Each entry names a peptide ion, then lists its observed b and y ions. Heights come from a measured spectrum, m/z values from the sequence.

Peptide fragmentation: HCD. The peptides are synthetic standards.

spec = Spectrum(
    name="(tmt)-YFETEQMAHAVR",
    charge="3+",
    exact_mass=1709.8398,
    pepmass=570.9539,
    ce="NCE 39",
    mz=np.array([175.119,241.645,274.187,277.164,342.684,345.224,393.234,406.713,482.283,540.302,553.320,669.345,684.361,770.392,812.420,899.435,941.462,1027.493,1042.510,1158.534,1229.571]),
    h=np.array([56,47,22,12,5,69,69,2,80,80,94,100,59,47,25,39,7,21,4,4,2]),
    label=["y1","y4²⁺","y2","y5²⁺","y6²⁺","y3","b1","y7²⁺","y4","b2","y5","b3","y6","b4","y7","b5","y8","b6","y9","b7","b8"]
)

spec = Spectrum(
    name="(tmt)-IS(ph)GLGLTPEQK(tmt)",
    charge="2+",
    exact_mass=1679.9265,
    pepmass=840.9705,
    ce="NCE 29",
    mz=np.array([343.254,376.276,504.334,510.253,567.274,633.377,680.358,730.430,737.380,831.477,850.464,944.561,951.511,1001.583,1114.667,1171.688]),
    h=np.array([37,36,29,17,3,3,21,100,8,33,12,9,3,31,5,28]),
    label=["b1","y1","y2","b2","b3","y3","b4","y4","b5","y5","b6","y6","b7","y7","y8","y9"]
)

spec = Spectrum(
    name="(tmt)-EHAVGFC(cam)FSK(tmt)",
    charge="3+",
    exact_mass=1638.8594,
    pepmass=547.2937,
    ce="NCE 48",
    mz=np.array([248.639,284.158,333.692,359.213,362.203,376.276,463.308,496.272,567.309,610.376,666.377,723.399,770.407]),
    h=np.array([100,32,4,48,8,18,31,58,27,11,5,8,3]),
    label=["b2²⁺","b3²⁺","b4²⁺","b1","b5²⁺","y1","y2","b2","b3","y3","b4","b5","y4"]
)

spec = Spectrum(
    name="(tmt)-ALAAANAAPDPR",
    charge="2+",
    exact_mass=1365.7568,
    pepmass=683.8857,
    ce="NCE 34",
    mz=np.array([175.119,272.172,301.207,414.291,485.328,556.366,627.403,741.446,812.483,883.520,1095.600]),
    h=np.array([6,100,4,5,6,7,6,5,6,8,15]),
    label=["y1","y2","b1","b2","b3","b4","b5","b6","b7","b8","b10"]
)

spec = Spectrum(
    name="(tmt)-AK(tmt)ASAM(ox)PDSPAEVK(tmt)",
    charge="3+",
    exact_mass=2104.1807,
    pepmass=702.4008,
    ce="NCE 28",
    mz=np.array([301.207,329.736,365.255,376.276,386.742,408.771,430.258,444.289,475.344,517.807,536.298,566.333,604.387,609.815,623.847,667.363,675.424,715.889,751.408,772.477,815.929,859.509,865.463,887.571,974.536,1034.607,1071.588,1333.719]),
    h=np.array([3,3,4,25,30,6,5,19,25,94,26,2,15,4,100,86,28,2,10,56,14,41,5,4,18,11,22,3]),
    label=["b1","b2²⁺","b3²⁺","y1","y5²⁺","b4²⁺","y6²⁺","b5²⁺","y2","b6²⁺","y8²⁺","b7²⁺","y3","y9²⁺","b8²⁺","b9²⁺","y4","b10²⁺","b11²⁺","y5","b12²⁺","y6","b13²⁺","b5","y7","b6","y8","b9"]
)

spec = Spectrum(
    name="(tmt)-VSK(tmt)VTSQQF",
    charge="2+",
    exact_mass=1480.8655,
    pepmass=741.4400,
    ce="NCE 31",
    mz=np.array([166.086,294.145,329.239,416.271,422.203,436.802,487.326,530.842,594.871,610.283,658.901,773.529,872.597,973.645,1060.677,1066.609,1153.641,1188.735]),
    h=np.array([2,7,13,3,2,12,18,12,52,1,100,6,8,9,9,4,23,11]),
    label=["y1","y2","b1","b2","y3","b4²⁺","b5²⁺","b6²⁺","b7²⁺","y5","b8²⁺","b3","b4","b5","b6","y7","y8","b7"]
)

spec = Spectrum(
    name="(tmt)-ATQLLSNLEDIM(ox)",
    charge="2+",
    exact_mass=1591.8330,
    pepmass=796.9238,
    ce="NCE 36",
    mz=np.array([166.053,279.137,301.207,394.164,402.255,530.314,643.398,756.482,843.514,957.557,1070.641,1199.683,1314.710]),
    h=np.array([100,32,9,3,10,57,96,64,26,33,9,6,16]),
    label=["y1","y2","b1","y3","b2","b3","b4","b5","b6","b7","b8","b9","b10"]
)

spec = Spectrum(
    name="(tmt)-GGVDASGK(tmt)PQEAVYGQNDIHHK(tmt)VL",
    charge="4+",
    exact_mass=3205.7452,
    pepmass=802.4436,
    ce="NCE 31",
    mz=np.array([363.247,431.777,488.319,558.308,565.832,588.428,725.487,742.909,778.428,862.546,873.782,883.822,909.494,1039.055,1116.568,1173.110]),
    h=np.array([40,60,60,40,100,60,100,40,40,40,20,40,40,40,100,40]),
    label=["y4²⁺","y5²⁺","y6²⁺","b4","b8²⁺","y3","y4","b11²⁺","b12²⁺","y5","b21³⁺","y20³⁺","b14²⁺","y16²⁺","b18²⁺","b19²⁺"]
)

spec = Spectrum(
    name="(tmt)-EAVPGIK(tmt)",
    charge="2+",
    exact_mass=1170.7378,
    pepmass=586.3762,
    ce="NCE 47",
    mz=np.array([359.213,376.276,430.250,489.360,529.318,546.381,643.434,683.393,742.502,813.540]),
    h=np.array([74,33,100,7,28,12,55,5,2,1]),
    label=["b1","y1","b2","y2","b3","y3","y4","b5","y5","y6"]
)

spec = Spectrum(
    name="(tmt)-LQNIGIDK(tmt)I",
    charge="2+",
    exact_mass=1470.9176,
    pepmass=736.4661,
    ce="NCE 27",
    mz=np.array([343.254,471.313,489.360,585.356,604.387,670.919,698.440,717.471,755.461,774.492,868.545,887.576,983.572,1001.619,1129.678]),
    h=np.array([32,17,100,14,12,33,28,4,7,37,8,8,51,11,14]),
    label=["b1","b2","y2","b3","y3","b8²⁺","b4","y4","b5","y5","b6","y6","b7","y7","y8"]
)

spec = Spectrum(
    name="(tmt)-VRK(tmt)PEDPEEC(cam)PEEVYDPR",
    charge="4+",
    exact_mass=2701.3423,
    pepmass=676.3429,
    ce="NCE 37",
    mz=np.array([175.119,272.172,356.903,395.245,421.802,470.610,513.624,534.850,550.262,566.968,592.364,642.333,649.330,685.347,705.411,769.933,778.373,849.948,907.416,962.996,1004.468,1027.517,1183.720]),
    h=np.array([12,100,1,31,1,2,4,2,2,6,50,3,3,3,4,7,4,3,1,2,4,2,3]),
    label=["y1","y2","b5³⁺","b6³⁺","b3²⁺","b8³⁺","b9³⁺","b5²⁺","y4","b10³⁺","b6²⁺","b12³⁺","y5","b13³⁺","b8²⁺","b9²⁺","y6","b10²⁺","y7","b12²⁺","y8","b13²⁺","b6"]
)

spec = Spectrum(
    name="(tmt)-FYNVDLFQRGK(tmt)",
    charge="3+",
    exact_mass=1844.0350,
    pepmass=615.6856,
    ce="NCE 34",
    mz=np.array([295.203,359.232,376.276,377.239,432.766,433.297,489.308,540.302,546.822,596.356,653.377,654.345,706.880,734.909,753.413,868.440,977.609,981.524,1128.593]),
    h=np.array([1,2,3,10,2,16,100,4,1,3,3,10,2,8,2,35,1,4,1]),
    label=["y3²⁺","y4²⁺","y1","b1","y5²⁺","y2","y6²⁺","b2","y7²⁺","y8²⁺","y9²⁺","b3","b9²⁺","y10²⁺","b4","b5","y6","b6","b7"]
)